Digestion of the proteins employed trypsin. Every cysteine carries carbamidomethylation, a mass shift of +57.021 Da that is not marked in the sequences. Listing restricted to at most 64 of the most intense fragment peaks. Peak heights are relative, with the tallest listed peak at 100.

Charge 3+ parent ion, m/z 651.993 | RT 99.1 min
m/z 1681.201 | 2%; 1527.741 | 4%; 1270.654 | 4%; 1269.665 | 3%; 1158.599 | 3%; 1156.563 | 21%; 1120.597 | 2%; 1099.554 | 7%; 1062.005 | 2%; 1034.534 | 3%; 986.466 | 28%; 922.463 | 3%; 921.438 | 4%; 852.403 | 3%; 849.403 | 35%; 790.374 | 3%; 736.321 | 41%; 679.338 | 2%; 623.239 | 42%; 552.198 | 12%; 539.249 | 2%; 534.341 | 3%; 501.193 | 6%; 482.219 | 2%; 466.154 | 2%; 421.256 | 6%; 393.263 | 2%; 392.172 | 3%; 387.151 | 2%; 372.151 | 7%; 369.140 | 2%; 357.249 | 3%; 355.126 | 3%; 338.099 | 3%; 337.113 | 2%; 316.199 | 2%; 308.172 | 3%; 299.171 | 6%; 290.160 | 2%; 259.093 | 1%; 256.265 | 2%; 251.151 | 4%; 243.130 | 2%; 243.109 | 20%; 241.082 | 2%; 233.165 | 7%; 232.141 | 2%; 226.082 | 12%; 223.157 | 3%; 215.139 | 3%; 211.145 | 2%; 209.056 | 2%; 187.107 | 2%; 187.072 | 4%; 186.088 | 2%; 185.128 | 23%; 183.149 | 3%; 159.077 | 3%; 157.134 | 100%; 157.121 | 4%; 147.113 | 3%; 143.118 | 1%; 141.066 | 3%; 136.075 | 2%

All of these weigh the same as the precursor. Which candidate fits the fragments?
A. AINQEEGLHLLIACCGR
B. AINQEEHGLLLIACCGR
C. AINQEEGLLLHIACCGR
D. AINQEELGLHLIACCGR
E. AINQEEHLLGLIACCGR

D (AINQEELGLHLIACCGR).

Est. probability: 99%
Annotated peaks: 157.13 (a2), 185.13 (b2), 223.16 (internal LH-CO), 232.14 (y2), 241.08 (internal EE-H2O), 243.11 (internal NQ), 251.15 (internal LH), 259.09 (internal EE), 299.17 (b3), 308.17 (internal GLH), 369.14 (internal QEE-H2O), 372.15 (internal NQE), 387.15 (internal QEE), 392.17 (y3), 421.26 (internal LGLH), 501.19 (internal NQEE), 539.25 (b5-NH3), 552.20 (y4), 623.24 (y5), 736.32 (y6), 849.40 (y7), 986.47 (y8), 1099.55 (y9), 1156.56 (y10), 1269.67 (y11), 1527.74 (y13)